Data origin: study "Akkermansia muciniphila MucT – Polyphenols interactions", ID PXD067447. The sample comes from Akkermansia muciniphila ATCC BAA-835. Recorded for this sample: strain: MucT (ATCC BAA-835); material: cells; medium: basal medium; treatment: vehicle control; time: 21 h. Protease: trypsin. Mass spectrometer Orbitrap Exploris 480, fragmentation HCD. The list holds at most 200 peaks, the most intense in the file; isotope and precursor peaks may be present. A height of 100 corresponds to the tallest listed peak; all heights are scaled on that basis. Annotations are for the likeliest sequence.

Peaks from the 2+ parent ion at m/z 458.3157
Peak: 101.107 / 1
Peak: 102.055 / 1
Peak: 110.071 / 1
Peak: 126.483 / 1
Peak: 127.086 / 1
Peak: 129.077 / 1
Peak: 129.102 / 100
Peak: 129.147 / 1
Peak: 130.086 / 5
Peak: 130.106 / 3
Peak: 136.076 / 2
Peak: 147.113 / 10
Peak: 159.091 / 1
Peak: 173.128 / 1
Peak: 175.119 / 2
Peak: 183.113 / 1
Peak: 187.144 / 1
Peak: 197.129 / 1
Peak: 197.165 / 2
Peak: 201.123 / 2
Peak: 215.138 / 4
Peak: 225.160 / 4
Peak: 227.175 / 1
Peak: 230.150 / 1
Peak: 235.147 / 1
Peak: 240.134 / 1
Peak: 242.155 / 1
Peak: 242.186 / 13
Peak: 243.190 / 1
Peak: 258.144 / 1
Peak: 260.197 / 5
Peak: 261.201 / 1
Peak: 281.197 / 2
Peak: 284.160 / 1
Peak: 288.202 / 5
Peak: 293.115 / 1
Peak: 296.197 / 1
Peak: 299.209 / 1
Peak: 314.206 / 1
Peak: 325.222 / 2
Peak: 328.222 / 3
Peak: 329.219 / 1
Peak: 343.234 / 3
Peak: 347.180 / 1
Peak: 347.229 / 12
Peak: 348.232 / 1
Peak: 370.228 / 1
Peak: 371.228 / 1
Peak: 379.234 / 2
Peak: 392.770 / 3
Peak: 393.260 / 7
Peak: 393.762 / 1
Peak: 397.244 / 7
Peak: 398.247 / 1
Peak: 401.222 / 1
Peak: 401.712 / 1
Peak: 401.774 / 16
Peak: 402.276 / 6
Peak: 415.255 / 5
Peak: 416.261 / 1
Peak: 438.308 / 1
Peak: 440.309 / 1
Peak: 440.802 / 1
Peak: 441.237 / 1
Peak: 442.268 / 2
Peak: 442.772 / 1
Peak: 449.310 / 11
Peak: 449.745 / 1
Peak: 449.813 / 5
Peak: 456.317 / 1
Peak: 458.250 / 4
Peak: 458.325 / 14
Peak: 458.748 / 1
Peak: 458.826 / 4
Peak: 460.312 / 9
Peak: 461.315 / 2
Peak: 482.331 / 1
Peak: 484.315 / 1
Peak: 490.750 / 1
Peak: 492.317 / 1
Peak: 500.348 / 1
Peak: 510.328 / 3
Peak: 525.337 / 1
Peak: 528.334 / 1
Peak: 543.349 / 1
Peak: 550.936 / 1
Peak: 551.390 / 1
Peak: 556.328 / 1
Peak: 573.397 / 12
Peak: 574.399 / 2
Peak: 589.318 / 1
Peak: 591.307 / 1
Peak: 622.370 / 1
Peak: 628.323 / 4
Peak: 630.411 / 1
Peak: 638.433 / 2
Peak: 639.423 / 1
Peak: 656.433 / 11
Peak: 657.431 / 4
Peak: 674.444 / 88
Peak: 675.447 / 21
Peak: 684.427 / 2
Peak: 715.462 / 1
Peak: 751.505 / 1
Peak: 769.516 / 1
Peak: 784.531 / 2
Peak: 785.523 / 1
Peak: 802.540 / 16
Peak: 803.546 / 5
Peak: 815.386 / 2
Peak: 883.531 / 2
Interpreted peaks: 147.11 -> y1 +K, 260.20 -> y2 +L, 347.23 -> y3 +S, 460.31 -> y4 +L, 573.40 -> y5 +L, 674.44 -> y6 +T, 802.54 -> y7 +K, 401.77 -> y7^2+, 242.19 -> b2 +LK, 343.23 -> b3 +T, 456.32 -> b4 +L, 656.43 -> b6 +LS, 769.52 -> b7 +L, 129.10 -> y1-H2O, 130.09 -> y1-NH3, 329.22 -> y3-H2O, 784.53 -> y7-H2O, 392.77 -> y7-H2O^2+, 393.26 -> y7-NH3^2+, 225.16 -> b2-NH3, 325.22 -> b3-H2O, 438.31 -> b4-H2O, 551.39 -> b5-H2O, 751.51 -> b7-H2O, 449.31 -> precursor-H2O^2+, 173.13 -> int LS-CO, 183.11 -> int LS-H2O, 187.14 -> int TL-CO, 197.13 -> int TL-H2O, 201.12 -> int LS, 215.14 -> int TL, 227.18 -> int LL, 230.15 -> int KT, 296.20 -> int LLS-H2O, 314.21 -> int LLS, 328.22 -> int TLL, 415.26 -> int TLLS, 101.11 -> imm(K), 130.11 -> y1-H2O M+1, 243.19 -> b2 M+1, 261.20 -> y2 M+1, 348.23 -> y3 M+1, 393.76 -> y7-NH3^2+ M+1, 402.28 -> y7^2+ M+1, 416.26 -> int TLLS M+1, 449.81 -> precursor-H2O^2+ M+1, 461.32 -> y4 M+1, 574.40 -> y5 M+1, 657.43 -> b6 M+1, 675.45 -> y6 M+1, 803.55 -> y7 M+1
Assignment: LKTLLSLK [99%]
Theoretical neutral mass: 914.6165 Da
Precursor error: +0.4 ppm
Matched intensity: 81%
Backbone bonds with an ion: 7 of 7
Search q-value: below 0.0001
Source protein: DNA-directed RNA polymerase subunit beta' (rpoC, B2UQY1)
Protein positions: 283-290
Taxon: Akkermansia muciniphila
Measured neutral mass: 914.617 Da
Stretches of unproven order: none